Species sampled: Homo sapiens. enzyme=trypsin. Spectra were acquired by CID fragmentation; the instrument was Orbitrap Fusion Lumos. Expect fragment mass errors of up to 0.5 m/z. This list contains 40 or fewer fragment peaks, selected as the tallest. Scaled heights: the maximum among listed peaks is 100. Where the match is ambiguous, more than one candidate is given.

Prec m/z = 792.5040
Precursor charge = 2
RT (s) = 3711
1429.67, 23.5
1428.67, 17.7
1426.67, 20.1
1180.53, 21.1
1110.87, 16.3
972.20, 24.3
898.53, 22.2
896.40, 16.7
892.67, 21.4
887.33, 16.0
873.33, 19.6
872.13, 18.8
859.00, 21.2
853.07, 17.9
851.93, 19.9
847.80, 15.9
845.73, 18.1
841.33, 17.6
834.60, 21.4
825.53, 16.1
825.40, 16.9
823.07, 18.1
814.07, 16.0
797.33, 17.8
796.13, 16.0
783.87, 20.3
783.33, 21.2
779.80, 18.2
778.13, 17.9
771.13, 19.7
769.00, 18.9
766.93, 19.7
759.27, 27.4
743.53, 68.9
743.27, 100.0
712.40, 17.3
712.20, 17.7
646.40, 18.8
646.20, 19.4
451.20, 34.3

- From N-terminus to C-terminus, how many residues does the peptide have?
  Length: 7 residues.

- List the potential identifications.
  [TMTpro]-VK[Glutaryl]ILFNK[TMTpro]
How sure: probable

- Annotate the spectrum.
  451.20: y1
646.20: b2
712.20: y3
759.27: b3
783.33: p-H2O++
825.40: y4
1180.53: y6

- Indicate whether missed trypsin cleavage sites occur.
  There are none.